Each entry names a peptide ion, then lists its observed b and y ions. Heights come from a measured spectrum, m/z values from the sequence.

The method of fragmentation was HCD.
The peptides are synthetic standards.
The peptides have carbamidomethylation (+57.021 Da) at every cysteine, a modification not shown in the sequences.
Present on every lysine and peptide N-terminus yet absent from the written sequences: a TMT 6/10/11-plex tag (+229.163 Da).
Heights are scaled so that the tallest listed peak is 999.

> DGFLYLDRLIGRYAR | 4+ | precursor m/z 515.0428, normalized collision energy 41
175.1190 319 y1
246.1561 64 y2
311.6746 21 y5++
335.5419 468 y8+++
345.1971 617 b1
373.8842 21 y9+++
402.2186 510 b2
409.2194 149 y3
411.5789 42 y10+++
424.7587 191 y7++
465.9334 42 y11+++
502.8092 170 y8++
503.6281 64 y12+++
549.2870 999 b3
552.6509 64 y13+++
560.3227 21 y9++
571.6580 531 y14+++
604.6717 42 b13+++
605.3269 319 b8++
616.8647 42 y10++
622.3420 42 y5
628.3508 42 b14+++
662.3711 531 b4
698.3964 85 y11++
718.4109 106 b10++
746.9217 191 b11++
754.9384 42 y12++
825.4344 106 b5
828.4727 42 y13++
856.9834 42 y14++
1053.5454 21 b7

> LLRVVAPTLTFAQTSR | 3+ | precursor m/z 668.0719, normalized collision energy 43
175.1190 999 y1
246.1323 20 y4++
262.1510 170 y2
306.7234 919 b3++
343.2543 450 b1
356.2576 190 b4++
363.1987 200 y3
405.7918 340 b5++
441.3103 320 b6++
456.3383 270 b2
489.8367 210 b7++
491.2572 220 y4
540.3605 549 b8++
562.2944 589 y5
596.9026 519 b9++
612.4395 90 b3
647.4265 649 b10++
709.3628 509 y6
711.5079 60 b4
720.9606 160 b11++
756.4792 130 b12++
810.4105 519 y7
810.5763 100 b5
820.5085 20 b13++
830.4807 60 y15++
881.6134 130 b6
914.5483 90 b15++
1024.5422 190 y9
1079.7139 70 b8
1121.5950 330 y10
1192.6321 140 y11
1291.7004 80 y12
1293.8456 30 b10
1390.7689 40 y13

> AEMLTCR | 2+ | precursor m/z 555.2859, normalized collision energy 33
175.1190 999 y1
301.2073 190 b1
335.1496 80 y2
430.2499 290 b2
436.1973 60 y3
549.2814 100 y4
561.2904 549 b3
674.3745 460 b4
680.3218 320 y5
775.4221 350 b5
809.3644 200 y6
935.4528 140 b6

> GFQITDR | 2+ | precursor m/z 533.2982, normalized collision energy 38
175.1190 999 y1
287.1917 80 b1
290.1459 40 y2
391.1936 30 y3
434.2601 120 b2
504.2776 40 y4
562.3187 390 b3
632.3362 20 y5
675.4027 140 b4
776.4504 50 b5
779.4046 30 y6
891.4774 190 b6